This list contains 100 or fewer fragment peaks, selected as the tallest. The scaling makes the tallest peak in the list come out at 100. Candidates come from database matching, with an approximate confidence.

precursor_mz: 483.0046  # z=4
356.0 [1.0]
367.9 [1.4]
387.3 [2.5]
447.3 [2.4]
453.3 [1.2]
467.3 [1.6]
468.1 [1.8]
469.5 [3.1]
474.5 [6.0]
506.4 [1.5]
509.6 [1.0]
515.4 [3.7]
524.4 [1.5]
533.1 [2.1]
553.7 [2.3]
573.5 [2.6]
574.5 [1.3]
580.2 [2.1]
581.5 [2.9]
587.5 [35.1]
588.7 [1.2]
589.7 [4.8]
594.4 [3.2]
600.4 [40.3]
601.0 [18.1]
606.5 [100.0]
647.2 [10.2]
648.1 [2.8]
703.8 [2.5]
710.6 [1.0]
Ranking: {"LGTDHIDLLQIHWPDR": 0.99}
Modifications: none
Molecular formula: C87H133N25O25
Precursor error: -0.6 ppm
Share of listed intensity explained: 8%
Bonds covered: 4 of 15
Order not shown by the fragments: L1-I6, L9-H12, W13-R16
Marked peaks: y8^2 = 533.1 | y4 = 573.5 | y4 M+1 = 574.5 | y9^2 = 589.7 | y10^2 = 647.2

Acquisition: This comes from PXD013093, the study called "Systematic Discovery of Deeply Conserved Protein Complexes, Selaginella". The sample was prepared from Selaginella moellendorffii. The digest was prepared with trypsin. Measurements were performed with Orbitrap Fusion Lumos as the instrument. Fragment tolerance: 0.5 m/z.